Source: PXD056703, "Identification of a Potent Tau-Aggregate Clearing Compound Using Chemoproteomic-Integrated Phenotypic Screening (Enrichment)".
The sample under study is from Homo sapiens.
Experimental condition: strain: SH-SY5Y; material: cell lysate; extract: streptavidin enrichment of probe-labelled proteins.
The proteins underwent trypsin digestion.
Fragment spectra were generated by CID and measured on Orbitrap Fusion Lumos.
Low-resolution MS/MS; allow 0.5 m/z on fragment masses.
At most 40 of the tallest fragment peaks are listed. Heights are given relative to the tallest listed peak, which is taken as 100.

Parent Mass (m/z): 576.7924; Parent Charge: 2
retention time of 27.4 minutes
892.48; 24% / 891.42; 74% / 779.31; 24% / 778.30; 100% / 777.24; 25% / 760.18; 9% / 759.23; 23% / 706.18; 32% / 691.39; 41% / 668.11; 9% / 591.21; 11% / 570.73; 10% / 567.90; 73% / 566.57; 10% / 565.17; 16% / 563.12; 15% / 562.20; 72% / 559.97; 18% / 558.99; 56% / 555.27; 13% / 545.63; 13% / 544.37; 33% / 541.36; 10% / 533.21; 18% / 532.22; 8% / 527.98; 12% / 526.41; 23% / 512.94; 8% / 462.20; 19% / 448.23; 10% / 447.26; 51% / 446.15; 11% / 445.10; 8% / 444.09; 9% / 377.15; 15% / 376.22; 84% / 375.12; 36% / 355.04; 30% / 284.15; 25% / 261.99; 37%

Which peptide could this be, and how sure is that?
  TC[+57.0215]LSEDAK[+229.1629] - high

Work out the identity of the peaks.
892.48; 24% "y6 iso1" / 891.42; 74% "y6" / 779.31; 24% "y5 iso1" / 778.30; 100% "y5" / 777.24; 25% "b7" / 760.18; 9% "b7-H2O iso1" / 759.23; 23% "b7-H2O" / 706.18; 32% "b6" / 691.39; 41% "y4" / 668.11; 9% "none" / 591.21; 11% "b5" / 570.73; 10% "none" / 567.90; 73% "precursor-H2O++" / 566.57; 10% "none" / 565.17; 16% "none" / 563.12; 15% "y3 iso1" / 562.20; 72% "y3" / 559.97; 18% "none" / 558.99; 56% "none" / 555.27; 13% "none" / 545.63; 13% "none" / 544.37; 33% "none" / 541.36; 10% "none" / 533.21; 18% "none" / 532.22; 8% "none" / 527.98; 12% "none" / 526.41; 23% "y7++" / 512.94; 8% "none" / 462.20; 19% "b4" / 448.23; 10% "y2 iso1" / 447.26; 51% "y2" / 446.15; 11% "y6++" / 445.10; 8% "none" / 444.09; 9% "b4-H2O" / 377.15; 15% "y1 iso1" / 376.22; 84% "y1" / 375.12; 36% "b3" / 355.04; 30% "none" / 284.15; 25% "none" / 261.99; 37% "b2"

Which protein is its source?
Eukaryotic translation initiation factor 4 gamma 3 (EIF4G3, O43432), residues 460 to 467.

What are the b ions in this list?
b2, b3, b4, b5, b6 and b7.